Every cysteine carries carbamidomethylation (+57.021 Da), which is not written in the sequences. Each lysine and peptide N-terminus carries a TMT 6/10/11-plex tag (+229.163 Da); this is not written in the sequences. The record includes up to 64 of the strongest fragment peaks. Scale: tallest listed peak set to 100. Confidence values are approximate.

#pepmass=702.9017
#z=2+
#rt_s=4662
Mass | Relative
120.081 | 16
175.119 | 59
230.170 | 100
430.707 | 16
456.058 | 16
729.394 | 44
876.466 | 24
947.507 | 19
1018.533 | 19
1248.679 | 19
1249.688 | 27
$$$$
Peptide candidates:
#1 IGAEEFAALVR (99%)
Mods: only the fixed ones
Elemental formula: C61[13C]4H106N15[15N]O18
Theoretical neutral mass: 1403.7976 Da
Share of listed intensity explained: 78%
Protein match: Parvalbumin 6 isoform X1 (pvalb6, A0AC58IIH2)
Organism: Danio rerio
Precursor neutral mass: 1403.789 Da
Ion assignments:
y1: 175.119
b5: 729.394
b6: 876.466
b7: 947.507
b8: 1018.533
imm. F: 120.081
whole tag: 230.170

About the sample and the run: Source organism: Danio rerio. Sample details: material: testis; time: 21 days exposure. Protease: trypsin. The data come from Q Exactive.